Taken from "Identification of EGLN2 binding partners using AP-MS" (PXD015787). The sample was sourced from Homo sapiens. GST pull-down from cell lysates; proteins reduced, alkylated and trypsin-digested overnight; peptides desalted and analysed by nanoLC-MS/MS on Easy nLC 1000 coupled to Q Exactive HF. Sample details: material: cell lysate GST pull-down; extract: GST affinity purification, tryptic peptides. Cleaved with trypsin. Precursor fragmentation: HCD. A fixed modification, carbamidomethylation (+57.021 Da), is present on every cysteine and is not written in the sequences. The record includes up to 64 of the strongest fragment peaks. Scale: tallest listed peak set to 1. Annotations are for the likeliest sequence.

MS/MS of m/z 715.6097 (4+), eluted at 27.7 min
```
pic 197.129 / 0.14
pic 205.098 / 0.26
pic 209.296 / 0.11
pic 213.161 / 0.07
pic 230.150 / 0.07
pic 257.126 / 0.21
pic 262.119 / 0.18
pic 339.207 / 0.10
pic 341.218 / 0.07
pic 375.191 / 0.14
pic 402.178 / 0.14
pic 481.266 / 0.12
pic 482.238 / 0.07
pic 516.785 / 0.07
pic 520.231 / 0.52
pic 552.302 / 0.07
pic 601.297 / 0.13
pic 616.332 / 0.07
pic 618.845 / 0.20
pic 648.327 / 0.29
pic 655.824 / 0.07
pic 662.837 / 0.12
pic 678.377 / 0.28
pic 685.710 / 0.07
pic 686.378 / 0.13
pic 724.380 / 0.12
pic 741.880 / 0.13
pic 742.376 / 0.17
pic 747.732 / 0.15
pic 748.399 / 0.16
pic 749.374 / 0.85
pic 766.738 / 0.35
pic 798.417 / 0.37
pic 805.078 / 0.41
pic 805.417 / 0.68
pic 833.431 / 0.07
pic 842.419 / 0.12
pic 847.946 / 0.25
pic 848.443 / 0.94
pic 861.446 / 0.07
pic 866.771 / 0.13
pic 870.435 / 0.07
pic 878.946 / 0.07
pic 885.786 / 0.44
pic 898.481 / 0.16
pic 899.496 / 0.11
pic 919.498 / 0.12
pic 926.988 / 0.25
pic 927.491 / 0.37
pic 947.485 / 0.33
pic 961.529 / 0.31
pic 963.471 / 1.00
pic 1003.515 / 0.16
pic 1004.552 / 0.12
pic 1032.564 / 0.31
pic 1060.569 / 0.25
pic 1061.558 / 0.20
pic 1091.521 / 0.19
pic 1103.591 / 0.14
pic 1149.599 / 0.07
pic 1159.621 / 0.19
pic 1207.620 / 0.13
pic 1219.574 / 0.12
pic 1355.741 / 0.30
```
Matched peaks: no assignments
Best match: not identified